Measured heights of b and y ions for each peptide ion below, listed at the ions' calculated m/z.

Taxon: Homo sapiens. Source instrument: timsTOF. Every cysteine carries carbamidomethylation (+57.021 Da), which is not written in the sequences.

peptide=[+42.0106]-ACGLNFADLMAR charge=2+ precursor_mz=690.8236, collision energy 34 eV
mz=274.086 int=39.7 (b2)
mz=331.107 int=36.1 (b3)
mz=377.197 int=16.8 (y3)
mz=444.191 int=17.1 (b4)
mz=490.281 int=51.1 (y4)
mz=558.234 int=23.2 (b5)
mz=605.308 int=64.8 (y5)
mz=676.345 int=100.0 (y6)
mz=705.302 int=31.5 (b6)
mz=776.340 int=9.5 (b7)
mz=823.413 int=11.9 (y7)
mz=891.367 int=25.7 (b8)
mz=937.456 int=52.0 (y8)
mz=1050.540 int=31.2 (y9)
mz=1107.562 int=29.3 (y10)

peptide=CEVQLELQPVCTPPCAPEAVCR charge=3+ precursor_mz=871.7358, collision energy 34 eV
mz=335.150 int=47.4 (y2)
mz=366.179 int=56.6 (y6^2)
mz=389.149 int=82.3 (b3)
mz=434.218 int=37.1 (y3)
mz=505.255 int=24.6 (y4)
mz=517.208 int=95.4 (b4)
mz=530.239 int=36.6 (y9^2)
mz=578.766 int=99.4 (y10^2)
mz=629.289 int=88.6 (y11^2)
mz=630.292 int=60.6 (b5)
mz=634.298 int=27.4 (y5)
mz=709.305 int=77.7 (y12^2)
mz=731.350 int=53.7 (y6)
mz=759.334 int=22.9 (b6)
mz=802.388 int=38.3 (y7)
mz=807.365 int=87.5 (y14^2)
mz=871.395 int=100.0 (y15^2)
mz=872.418 int=27.4 (b7)
mz=992.458 int=66.8 (y17^2)
mz=1000.477 int=72.0 (b8)
mz=1049.000 int=80.0 (y18^2)
mz=1059.471 int=56.0 (y9)
mz=1097.530 int=25.1 (b9)
mz=1156.524 int=40.6 (y10)
mz=1196.598 int=25.1 (b10)
mz=1257.571 int=28.6 (y11)
mz=1356.629 int=14.3 (b11)
mz=1417.602 int=28.0 (y12)
mz=1457.676 int=30.9 (b12)

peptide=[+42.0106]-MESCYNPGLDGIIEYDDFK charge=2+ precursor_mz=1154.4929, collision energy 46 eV
mz=390.133 int=83.6 (b3)
mz=524.235 int=35.3 (y4)
mz=550.164 int=22.9 (b4)
mz=687.298 int=70.6 (y5)
mz=713.227 int=32.7 (b5)
mz=816.341 int=43.1 (y6)
mz=827.270 int=68.6 (b6)
mz=929.425 int=73.2 (y7)
mz=981.344 int=39.2 (b8)
mz=1042.509 int=100.0 (y8)
mz=1094.428 int=32.7 (b9)
mz=1099.531 int=74.5 (y9)
mz=1214.558 int=37.9 (y10)
mz=1266.477 int=34.0 (b11)
mz=1327.642 int=32.7 (y11)
mz=1481.716 int=27.4 (y13)
mz=1595.759 int=19.6 (y14)

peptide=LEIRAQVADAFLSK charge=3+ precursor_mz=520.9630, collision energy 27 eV
mz=356.211 int=66.4 (b6^2)
mz=498.777 int=74.1 (b9^2)
mz=565.334 int=62.1 (y5)
mz=680.361 int=39.6 (y6)
mz=724.399 int=100.0 (y13^2)
mz=1214.653 int=51.7 (b11)

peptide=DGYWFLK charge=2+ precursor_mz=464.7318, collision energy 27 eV
mz=260.197 int=14.4 (y2)
mz=336.119 int=17.8 (b3)
mz=407.265 int=37.0 (y3)
mz=522.198 int=58.5 (b4)
mz=593.345 int=100.0 (y4)
mz=669.267 int=32.6 (b5)
mz=756.408 int=42.6 (y5)
mz=813.429 int=20.0 (y6)